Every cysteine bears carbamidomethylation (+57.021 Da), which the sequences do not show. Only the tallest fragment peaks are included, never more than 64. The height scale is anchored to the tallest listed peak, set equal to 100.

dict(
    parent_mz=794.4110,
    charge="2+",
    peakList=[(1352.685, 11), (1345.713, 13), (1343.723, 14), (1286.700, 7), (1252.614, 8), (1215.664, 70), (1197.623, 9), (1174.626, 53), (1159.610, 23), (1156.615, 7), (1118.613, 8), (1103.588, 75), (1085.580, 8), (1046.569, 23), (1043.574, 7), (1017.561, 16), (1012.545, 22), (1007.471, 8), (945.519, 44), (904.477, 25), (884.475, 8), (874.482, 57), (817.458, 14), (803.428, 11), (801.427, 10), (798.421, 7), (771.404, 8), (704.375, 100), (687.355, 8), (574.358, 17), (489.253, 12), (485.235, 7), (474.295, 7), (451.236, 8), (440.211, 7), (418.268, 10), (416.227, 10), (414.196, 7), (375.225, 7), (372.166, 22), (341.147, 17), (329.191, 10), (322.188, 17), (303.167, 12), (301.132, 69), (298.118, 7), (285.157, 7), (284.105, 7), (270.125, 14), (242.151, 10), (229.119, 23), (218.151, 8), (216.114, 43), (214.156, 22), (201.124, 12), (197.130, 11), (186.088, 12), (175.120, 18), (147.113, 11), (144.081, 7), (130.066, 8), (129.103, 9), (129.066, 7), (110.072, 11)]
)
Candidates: {"LDGQAGTAGLPGVEFR": "99%"}
PTMs: none
Elemental formula: C69H110N20O23
Monoisotopic mass: 1586.8053 Da
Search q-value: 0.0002
From protein: Universal stress protein (SRIMR7_28480, A0ABY3Z7H1)
Measured neutral mass: 1586.807 Da
Explained peaks: 129.066 -> int(AG); 175.120 -> y1; 186.088 -> int(GQ); 201.124 -> a2; 229.119 -> b2; 242.151 -> int(AGL); 322.188 -> y2; 414.196 -> b4; 451.236 -> y3; 485.235 -> b5; 687.355 -> y6-NH3; 704.375 -> y6; 817.458 -> y7; 874.482 -> y8; 945.519 -> y9; 1046.569 -> y10; 1085.580 -> y11-H2O; 1103.588 -> y11; 1156.615 -> y12-H2O; 1174.626 -> y12

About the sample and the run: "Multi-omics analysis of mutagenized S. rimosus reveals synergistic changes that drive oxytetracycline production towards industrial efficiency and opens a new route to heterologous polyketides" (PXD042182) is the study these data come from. Organism of origin: Streptomyces rimosus subsp. rimosus. Sample details: material: cells. Digestion of the proteins employed trypsin. What were the spectra measured on? Q Exactive HF. Fragments with a clear isotope pattern were recalculated as singly charged ions.